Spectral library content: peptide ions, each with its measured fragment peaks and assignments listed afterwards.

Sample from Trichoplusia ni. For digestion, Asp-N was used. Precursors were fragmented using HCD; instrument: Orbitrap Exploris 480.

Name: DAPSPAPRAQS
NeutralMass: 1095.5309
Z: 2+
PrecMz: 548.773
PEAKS
(120.081 43)
(129.102 50)
(141.066 15)
(141.102 78) "int. AP-CO"
(157.097 280) "int. PS-CO"
(159.077 135) "a2"
(167.082 34) "int. PS-H2O"
(169.097 109) "int. AP"
(185.092 335) "int. PS"
(187.072 46) "b2"
(195.076 17)
(238.118 24)
(256.129 28) "a3"
(266.113 19) "b3-H2O"
(284.124 48) "b3"
(311.178 25)
(326.135 16)
(353.181 27) "int. APSP"
(363.698 443) "y7++"
(371.156 22) "b4"
(398.211 34) "y8-H2O++"
(403.217 16)
(407.214 60) "y8++"
(407.544 22)
(447.235 22)
(455.740 120) "y9++"
(541.273 28) "y5-NH3"
(558.300 381) "y5"
(602.298 18)
(610.811 22)
(621.346 26) "int. PAPRAQ"
(629.337 120) "y6"
(639.357 15)
(708.379 16) "y7-H2O"
(709.364 16) "y7-NH3"
(726.390 1000) "y7"
(813.422 292) "y8"
(823.407 98)
(892.459 17) "y9-H2O"
(910.474 135) "y9"
$$$$
Probability: 0.99